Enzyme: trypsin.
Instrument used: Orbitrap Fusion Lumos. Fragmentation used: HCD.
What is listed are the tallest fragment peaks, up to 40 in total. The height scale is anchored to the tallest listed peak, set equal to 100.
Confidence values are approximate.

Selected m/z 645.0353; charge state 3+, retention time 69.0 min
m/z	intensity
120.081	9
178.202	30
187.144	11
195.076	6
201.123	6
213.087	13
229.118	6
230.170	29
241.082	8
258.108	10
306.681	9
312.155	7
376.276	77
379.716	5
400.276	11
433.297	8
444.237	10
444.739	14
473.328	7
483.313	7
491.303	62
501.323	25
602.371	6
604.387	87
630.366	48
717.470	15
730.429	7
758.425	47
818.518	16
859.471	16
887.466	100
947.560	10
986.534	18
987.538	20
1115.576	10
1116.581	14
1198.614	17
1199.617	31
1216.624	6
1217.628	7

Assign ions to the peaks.
376.276	y1 +K(+229.16)
491.303	y2 +D
604.387	y3 +L
717.470	y4 +I
818.518	y5 +T
947.560	y6 +E
400.276	b2 +(+229.16)-GL
501.323	b3 +T
630.366	b4 +E
758.425	b5 +Q
887.466	b6 +E
986.534	b7 +V
1115.576	b8 +E
1216.624	b9 +T
483.313	b3-H2O
1198.614	b9-H2O
473.328	a3
602.371	a4
730.429	a5
859.471	a6
201.123	int(EV-CO)
229.118	int(EV)
258.108	int(EQ)
230.170	whole tag
987.538	b7 isotope
1116.581	b8 isotope
1217.628	b9 isotope

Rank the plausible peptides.
(+229.16)-GLTEQEVETILDK(+229.16) (0.99)